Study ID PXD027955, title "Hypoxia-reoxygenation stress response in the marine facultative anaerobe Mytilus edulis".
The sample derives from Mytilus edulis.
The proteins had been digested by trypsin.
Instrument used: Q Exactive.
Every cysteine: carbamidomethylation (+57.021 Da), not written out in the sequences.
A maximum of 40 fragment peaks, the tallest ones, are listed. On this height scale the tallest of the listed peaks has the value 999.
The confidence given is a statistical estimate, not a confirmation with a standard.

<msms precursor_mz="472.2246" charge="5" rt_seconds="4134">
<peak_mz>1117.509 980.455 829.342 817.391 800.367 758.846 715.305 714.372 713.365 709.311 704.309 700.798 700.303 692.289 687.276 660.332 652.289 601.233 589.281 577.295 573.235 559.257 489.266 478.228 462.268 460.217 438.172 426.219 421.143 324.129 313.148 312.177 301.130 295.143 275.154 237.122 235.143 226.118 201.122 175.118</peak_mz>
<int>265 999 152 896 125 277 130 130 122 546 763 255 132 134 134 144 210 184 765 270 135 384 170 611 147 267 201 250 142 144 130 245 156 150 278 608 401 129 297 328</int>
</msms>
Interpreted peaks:
175.118 y1
201.122 internal VT
295.143 y4^2+
301.130 internal HY
312.177 y2
313.148 b3-18
324.129 internal GEH
426.219 y3
438.172 internal NGEH
460.217 b4-18
478.228 b4
559.257 y8^2+
577.295 b5
589.281 y4
652.289 y10^2+
660.332 b6-18
687.276 y5-17
700.303 y11-18^2+
700.798 y11-17^2+
704.309 y5
709.311 y11^2+
758.846 y12^2+
800.367 y6-17
817.391 y6
980.455 y7
1117.509 y8
Putative IDs: {"SDKFVTYVNGEHYIDYNHR": "high, 99%"}
Modifications: none
Error: -0.3 ppm
Share of listed intensity explained: 76%
Bond coverage: 13 of 18
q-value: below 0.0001
Stretches of unproven order: S1-F4, T6-Y7, G10-E11